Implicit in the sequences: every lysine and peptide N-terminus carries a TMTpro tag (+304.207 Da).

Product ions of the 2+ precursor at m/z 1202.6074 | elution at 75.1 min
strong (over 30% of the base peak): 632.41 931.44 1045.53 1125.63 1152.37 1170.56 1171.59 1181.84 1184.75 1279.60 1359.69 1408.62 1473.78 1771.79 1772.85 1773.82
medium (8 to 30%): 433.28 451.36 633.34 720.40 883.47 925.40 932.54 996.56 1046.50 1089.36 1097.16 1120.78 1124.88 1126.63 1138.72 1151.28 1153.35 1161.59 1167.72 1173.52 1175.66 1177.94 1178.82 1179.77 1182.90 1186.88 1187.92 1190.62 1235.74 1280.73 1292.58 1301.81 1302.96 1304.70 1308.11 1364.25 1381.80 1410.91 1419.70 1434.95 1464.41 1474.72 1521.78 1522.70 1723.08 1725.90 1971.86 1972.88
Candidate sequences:
* QSLSYLEAYNPSDGTWLR 99%
Mods: only the fixed ones; Backbone bonds with an ion: 9 of 17; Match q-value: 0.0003; From protein: Kelch-like ECH-associated protein 1 (KEAP1, Q14145); Residues: 337-354; Measured neutral mass: 2403.200 Da; Residues whose order the peaks leave open: S2-L3, A8-Y9, P11-D13, G14-R18
Peaks accounted for:
433.28  b1
632.41  y5
633.34  b3
720.40  b4
883.47  b5
931.44  y8
932.54  y8 isotope
996.56  b6
1045.53  y9
1046.50  y9 isotope
1125.63  b7
1126.63  b7 isotope
1190.62  y10-H2O
1279.60  y11
1280.73  y11 isotope
1359.69  b9
1408.62  y12
1473.78  b10
1474.72  b10 isotope
1521.78  y13
1522.70  y13 isotope
1771.79  y15
1772.85  b13
1773.82  b13 isotope
1971.86  y17
1972.88  y17 isotope

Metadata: Origin (species): Homo sapiens. Recorded for this sample: strain: HEK293T; material: cultured cells; extract: AHA-labelled newly synthesized proteins, streptavidin enrichment. Enzyme used for proteolysis: trypsin. Fragment spectra were generated by CID and measured on Orbitrap Fusion Lumos. Fragment tolerance: 0.5 m/z.